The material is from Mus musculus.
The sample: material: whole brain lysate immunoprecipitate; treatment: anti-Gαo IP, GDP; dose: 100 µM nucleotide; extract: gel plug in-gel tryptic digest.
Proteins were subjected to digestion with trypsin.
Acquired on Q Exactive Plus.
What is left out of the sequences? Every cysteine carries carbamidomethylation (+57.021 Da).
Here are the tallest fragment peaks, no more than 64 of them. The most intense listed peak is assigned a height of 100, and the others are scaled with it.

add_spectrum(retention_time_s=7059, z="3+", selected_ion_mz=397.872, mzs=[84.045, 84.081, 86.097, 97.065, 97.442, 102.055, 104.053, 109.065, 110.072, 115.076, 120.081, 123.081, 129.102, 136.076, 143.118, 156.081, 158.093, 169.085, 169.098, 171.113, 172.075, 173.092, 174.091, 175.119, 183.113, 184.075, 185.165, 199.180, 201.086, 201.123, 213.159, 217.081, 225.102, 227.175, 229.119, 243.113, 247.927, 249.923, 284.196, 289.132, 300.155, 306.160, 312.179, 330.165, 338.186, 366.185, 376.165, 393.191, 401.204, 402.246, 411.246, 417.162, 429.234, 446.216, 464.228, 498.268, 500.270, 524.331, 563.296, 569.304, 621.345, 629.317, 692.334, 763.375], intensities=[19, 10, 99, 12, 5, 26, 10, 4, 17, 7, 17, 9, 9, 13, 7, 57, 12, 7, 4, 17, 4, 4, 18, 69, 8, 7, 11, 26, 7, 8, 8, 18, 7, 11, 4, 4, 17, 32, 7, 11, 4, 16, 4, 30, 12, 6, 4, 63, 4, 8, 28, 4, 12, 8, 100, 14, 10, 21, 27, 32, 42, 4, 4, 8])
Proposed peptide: TDLVAEVASMR (99%)
Modified residues: none
Molecular formula: C49H86N14O18S
Share of listed intensity explained: 57%
Backbone bonds with an ion: 9 of 10
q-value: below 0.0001
From protein: Ankyrin-2 (Ank2, Q8C8R3)
Position in protein: 2455-2465
Organism: Mus musculus
Stretches of unproven order: T1-D2
Marked peaks:
175.12  y1
306.16  y2
393.19  y3
464.23  y4
563.30  y5
692.33  y6
763.38  y7
217.08  b2
330.17  b3
429.23  b4
500.27  b5
629.32  b6
158.09  y1-NH3
289.13  y2-NH3
376.17  y3-NH3
446.22  y4-H2O
143.12  VA-CO internal
171.11  VA internal
173.09  AE-CO internal
185.17  LV-CO internal
201.09  AE internal
201.12  DL-CO internal
213.16  LV internal
229.12  DL internal
284.20  LVA internal
300.16  VAE internal
84.05  imm E-H2O
86.10  imm L/I
102.06  imm E
104.05  imm M